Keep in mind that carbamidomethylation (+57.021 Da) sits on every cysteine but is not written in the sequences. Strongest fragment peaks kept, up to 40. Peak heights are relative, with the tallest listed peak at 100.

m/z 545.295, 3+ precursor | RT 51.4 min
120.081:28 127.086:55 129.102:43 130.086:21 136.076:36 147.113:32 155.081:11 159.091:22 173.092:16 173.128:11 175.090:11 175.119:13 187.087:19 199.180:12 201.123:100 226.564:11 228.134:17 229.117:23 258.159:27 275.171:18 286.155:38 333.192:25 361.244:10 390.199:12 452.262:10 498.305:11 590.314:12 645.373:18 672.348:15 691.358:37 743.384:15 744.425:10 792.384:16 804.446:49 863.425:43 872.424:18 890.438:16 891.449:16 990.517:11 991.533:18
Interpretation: EALRYGAEVFHTLK
Confidence: probable
Modified residues: none | Chemical formula: C75H116N20O21 | Theoretical neutral mass: 1632.8624 Da | Intensity explained: 33% | Backbone bonds with an ion: 5 of 13 | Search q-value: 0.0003
Fragment ions: 120.081 is Imm-F, 129.102 is y1-H2O, 130.086 is y1-NH3, 136.076 is Imm-Y, 147.113 is y1, 173.092 is a2, 361.244 is y3, 452.262 is b4-H2O, 498.305 is y4, 645.373 is y5, 672.348 is b6-H2O, 743.384 is b7-H2O, 872.424 is b8-H2O, 890.438 is b8, 891.449 is b8 13C
Likely also present: VWLTTVDQK/2 at m/z 545.30, with 275.171 is y2, 286.155 is b2, 390.199 is y3, 590.314 is y5, 691.358 is y6, 804.446 is y7

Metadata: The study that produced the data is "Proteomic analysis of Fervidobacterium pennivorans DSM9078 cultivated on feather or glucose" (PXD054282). The sample originates from Fervidobacterium pennivorans DSM 9078. Conditions of this sample: strain: DSM 9078; genome: CP003260. The peptides come from proteins digested with trypsin. Mass spectrometer used: Orbitrap Exploris 480.